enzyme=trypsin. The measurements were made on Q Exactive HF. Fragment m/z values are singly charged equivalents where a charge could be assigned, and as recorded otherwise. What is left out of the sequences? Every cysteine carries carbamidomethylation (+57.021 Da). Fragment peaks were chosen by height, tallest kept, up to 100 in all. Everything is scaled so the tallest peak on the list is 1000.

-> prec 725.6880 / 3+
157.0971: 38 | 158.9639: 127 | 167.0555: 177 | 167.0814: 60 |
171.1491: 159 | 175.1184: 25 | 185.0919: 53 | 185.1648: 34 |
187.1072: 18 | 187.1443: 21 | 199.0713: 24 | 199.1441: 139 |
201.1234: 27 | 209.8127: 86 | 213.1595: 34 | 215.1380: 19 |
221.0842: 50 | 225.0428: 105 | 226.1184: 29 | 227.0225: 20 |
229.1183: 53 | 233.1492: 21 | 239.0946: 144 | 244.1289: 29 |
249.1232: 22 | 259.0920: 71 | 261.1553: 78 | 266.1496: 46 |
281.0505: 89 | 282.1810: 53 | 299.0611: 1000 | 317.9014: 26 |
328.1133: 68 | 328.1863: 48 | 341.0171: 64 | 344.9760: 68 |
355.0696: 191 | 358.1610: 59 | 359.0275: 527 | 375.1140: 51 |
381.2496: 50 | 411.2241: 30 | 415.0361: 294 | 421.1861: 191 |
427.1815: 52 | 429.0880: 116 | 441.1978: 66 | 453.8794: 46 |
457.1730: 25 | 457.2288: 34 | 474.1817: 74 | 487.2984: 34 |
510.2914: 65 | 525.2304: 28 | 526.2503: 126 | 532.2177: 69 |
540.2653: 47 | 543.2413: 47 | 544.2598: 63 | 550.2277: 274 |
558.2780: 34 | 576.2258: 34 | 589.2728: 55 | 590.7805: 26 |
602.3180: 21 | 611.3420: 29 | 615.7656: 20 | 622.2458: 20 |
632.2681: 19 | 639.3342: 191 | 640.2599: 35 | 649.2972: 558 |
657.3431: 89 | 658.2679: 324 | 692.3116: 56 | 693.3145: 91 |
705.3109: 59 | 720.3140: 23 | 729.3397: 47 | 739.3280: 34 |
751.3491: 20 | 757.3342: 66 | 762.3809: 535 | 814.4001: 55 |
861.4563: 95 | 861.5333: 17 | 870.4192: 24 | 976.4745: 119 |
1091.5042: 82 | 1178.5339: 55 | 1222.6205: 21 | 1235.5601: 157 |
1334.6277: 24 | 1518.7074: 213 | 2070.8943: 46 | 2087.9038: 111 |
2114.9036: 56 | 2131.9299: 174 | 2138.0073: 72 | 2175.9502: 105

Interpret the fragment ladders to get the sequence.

Charge 3+ and m/z 725.6880 put the neutral mass of the precursor at 2174.042 Da.

The y series goes from the C-terminus, and its starting value is water plus a proton (19.018):
y2 261.1553: +242.1375 = perhaps E + L/I, or K + N (order unknown)
y3 421.1861: +160.0308 = C(+57.02)
y4 550.2277: +129.0416 = E
y5 649.2972: +99.0695 = V
y6 762.3809: +113.0837 = L/I
y7 861.4563: +99.0754 = V
y8 976.4745: +115.0182 = D
y9 1091.5042: +115.0297 = D
y10 1178.5339: +87.0297 = S
y11 1235.5601: +57.0262 = G
y12 1334.6277: +99.0676 = V
y14 1518.7074: +184.0797 = perhaps P + S (order unknown)
Interval from the last y ion to the full peptide (MH+): 656.34 = a gap, left open

b series, read from the N-terminus, beginning at a proton (1.007):
b2 199.1441: +198.1368 = maybe V + V
b3 328.1863: +129.0422 = E
b4 457.2288: +129.0425 = E
b5 544.2598: +87.0310 = S
b6 657.3431: +113.0833 = L/I

From these steps alone: <198.1368>EESL<184.0797>VGSDDVLVEC<242.1375>. Leu and Ile weigh the same, so both are written L.

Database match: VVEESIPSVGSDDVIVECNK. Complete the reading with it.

The gap of 198.1368 is VV, calculated 198.137.
The gap of 184.0797 is PS, calculated 184.085.
The gap of 242.1375 is NK, calculated 242.138.
Calculated mass 2174.041 Da; observed 2174.042 Da.

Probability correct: 0.99
Peaks accounted for: {"649.30": "y5+", "762.38": "y6+", "550.23": "y4+", "1518.71": "y14+", "421.19": "y3+", "639.33": "b6-H2O+", "171.15": "a2+", "1235.56": "y11+", "199.14": "b2+", "526.25": "b5-H2O+", "976.47": "y8+", "861.46": "y7+", "657.34": "b6+", "1091.50": "y9+", "261.16": "y2+", "532.22": "y4-H2O+", "544.26": "b5+", "358.16": "internal-VEE", "1178.53": "y10+", "375.11": "internal-GSDD", "328.19": "b3+", "543.24": "internal-PSVGSD", "457.23": "b4+", "244.13": "y2-NH3+", "1334.63": "y12+", "751.35": "y14-NH3++", "632.27": "y5-NH3+"}